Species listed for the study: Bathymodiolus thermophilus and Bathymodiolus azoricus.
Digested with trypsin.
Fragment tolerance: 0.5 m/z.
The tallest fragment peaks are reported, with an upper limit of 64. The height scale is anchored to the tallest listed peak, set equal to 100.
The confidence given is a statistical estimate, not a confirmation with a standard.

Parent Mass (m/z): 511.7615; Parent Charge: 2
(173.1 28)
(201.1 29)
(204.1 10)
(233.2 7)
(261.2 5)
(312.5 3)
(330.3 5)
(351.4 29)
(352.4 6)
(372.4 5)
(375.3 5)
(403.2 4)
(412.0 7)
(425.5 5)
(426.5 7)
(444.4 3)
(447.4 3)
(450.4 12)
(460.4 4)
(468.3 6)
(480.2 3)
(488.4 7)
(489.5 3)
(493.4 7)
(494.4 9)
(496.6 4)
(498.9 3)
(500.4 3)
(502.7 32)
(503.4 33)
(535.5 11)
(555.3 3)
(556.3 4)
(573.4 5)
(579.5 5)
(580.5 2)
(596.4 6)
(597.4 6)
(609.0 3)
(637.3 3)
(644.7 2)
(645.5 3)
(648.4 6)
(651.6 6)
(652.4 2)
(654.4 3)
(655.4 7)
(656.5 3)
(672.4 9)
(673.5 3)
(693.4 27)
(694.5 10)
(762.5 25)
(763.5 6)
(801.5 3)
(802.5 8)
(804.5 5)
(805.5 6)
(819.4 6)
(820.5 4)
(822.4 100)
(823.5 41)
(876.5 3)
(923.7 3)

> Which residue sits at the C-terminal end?
K, that is, lysine.

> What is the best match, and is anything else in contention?
SLENEVFGK
Probability correct: 0.99

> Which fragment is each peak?
173.1 → a2
201.1 → b2
204.1 → y2
330.3 → b3
351.4 → y3
352.4 → y3 isotope
444.4 → b4
450.4 → y4
502.7 → p-18(2+)
555.3 → b5-18
556.3 → b5-17
573.4 → b5
579.5 → y5
580.5 → y5 isotope
654.4 → b6-18
655.4 → b6-17
656.5 → b6-17 isotope
672.4 → b6
673.5 → b6 isotope
693.4 → y6
694.5 → y6 isotope
801.5 → b7-18
802.5 → b7-17
804.5 → y7-18
805.5 → y7-17
819.4 → b7
820.5 → b7 isotope
822.4 → y7
823.5 → y7 isotope
876.5 → b8